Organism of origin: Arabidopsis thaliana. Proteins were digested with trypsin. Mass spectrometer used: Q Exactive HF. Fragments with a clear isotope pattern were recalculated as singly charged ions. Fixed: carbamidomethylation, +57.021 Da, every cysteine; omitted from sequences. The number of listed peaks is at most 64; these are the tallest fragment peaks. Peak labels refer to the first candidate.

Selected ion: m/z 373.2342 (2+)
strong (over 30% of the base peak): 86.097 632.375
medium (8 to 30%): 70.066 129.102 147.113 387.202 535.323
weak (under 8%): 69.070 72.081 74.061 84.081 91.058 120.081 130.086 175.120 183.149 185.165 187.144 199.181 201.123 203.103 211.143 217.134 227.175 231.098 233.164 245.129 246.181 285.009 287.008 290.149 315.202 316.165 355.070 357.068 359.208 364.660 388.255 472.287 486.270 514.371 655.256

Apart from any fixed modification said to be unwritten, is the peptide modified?
Negative.

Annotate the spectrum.
147.113 [y_1], 246.181 [y_2], 388.255 [y_4], 535.323 [y_5], 632.375 [y_6], 211.143 [b_2], 129.102 [y_1-H2O], 130.086 [y_1-NH3], 183.149 [a_2], 217.134 [internal PF-CO], 245.129 [internal PF], 290.149 [internal FAA], 316.165 [internal PFA], 387.202 [internal PFAA], 486.270 [internal PFAAV], 70.066 [imm. P], 72.081 [imm. V], 84.081 [imm. K-NH3], 86.097 [imm. L/I], 120.081 [imm. F]

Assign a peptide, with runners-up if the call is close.
IPFAAVK
P(correct): 98%

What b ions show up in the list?
b2.

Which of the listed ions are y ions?
y1, y2, y4, y5 and y6.

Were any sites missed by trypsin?
It has none.